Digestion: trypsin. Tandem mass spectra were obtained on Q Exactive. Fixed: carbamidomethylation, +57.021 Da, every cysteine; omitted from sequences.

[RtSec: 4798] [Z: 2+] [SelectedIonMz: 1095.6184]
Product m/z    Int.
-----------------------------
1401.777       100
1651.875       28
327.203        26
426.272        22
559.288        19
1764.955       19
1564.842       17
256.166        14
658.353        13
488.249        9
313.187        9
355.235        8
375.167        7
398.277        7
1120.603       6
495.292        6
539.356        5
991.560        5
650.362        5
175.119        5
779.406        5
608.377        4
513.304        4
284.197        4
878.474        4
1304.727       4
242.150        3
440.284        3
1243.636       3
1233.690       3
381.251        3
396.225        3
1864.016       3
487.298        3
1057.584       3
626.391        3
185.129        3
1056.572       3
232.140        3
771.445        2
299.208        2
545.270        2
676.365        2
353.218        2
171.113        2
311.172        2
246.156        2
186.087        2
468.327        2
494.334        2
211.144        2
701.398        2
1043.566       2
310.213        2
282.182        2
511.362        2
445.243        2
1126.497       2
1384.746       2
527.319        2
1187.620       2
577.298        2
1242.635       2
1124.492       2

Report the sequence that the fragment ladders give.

The precursor appears at m/z 1095.6184 with charge 2+; its neutral mass is 2189.222 Da.

y series, read from the C-terminus, starting from water plus a proton (19.018):
y1 175.119: +156.101 = R
y2 246.156: +71.037 = A
y4 487.298: +241.142 = perhaps L/I + Q (order unknown)
y5 650.362: +163.064 = Y
y6 779.406: +129.044 = E
y7 878.474: +99.068 = V
y8 991.560: +113.086 = L/I
y9 1120.603: +129.043 = E
y10 1233.690: +113.087 = L/I
y11 1304.727: +71.037 = A
y12 1401.777: +97.050 = P
y13 1564.842: +163.065 = Y
y14 1651.875: +87.033 = S
y15 1764.955: +113.080 = L/I
y16 1864.016: +99.061 = V
Taking the last y ion from MH+ leaves 326.21 = a stretch of undetermined residues

For the b series, read from the N-terminus and start from a proton (1.007):
b ion 256.166: +255.159 = perhaps R + V (order unknown)
b ion 327.203: +71.037 = A
b ion 426.272: +99.069 = V
b ion 539.356: +113.084 = L/I
b ion 626.391: +87.035 = S

The steps fix [255.159]AVLSYPALELVEY[241.142]AR, where a mass stands for residues that they leave open. I and L are not distinguished.

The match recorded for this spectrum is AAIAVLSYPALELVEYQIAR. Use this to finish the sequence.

255.159 = AAI (calculated 255.158)
241.142 = QI (calculated 241.143)
Total: 2189.210 Da calculated, 2189.222 Da from the precursor.

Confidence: very high
Interpreted peaks:
mz,ion
175.119,y1
246.156,y2
487.298,y4
650.362,y5
779.406,y6
878.474,y7
991.560,y8
1120.603,y9
1233.690,y10
1304.727,y11
1401.777,y12
701.398,y12^2
1564.842,y13
1651.875,y14
1764.955,y15
1864.016,y16
256.166,b3
327.203,b4
426.272,b5
539.356,b6
626.391,b7
1384.746,y12-NH3
608.377,b7-H2O
771.445,b8-H2O
299.208,a4
398.277,a5
511.362,a6
171.113,AV internal
185.129,AI internal
242.150,QI internal
282.182,PAL internal
284.197,IAV internal
313.187,QIA internal
355.235,AIAV internal
445.243,YPAL internal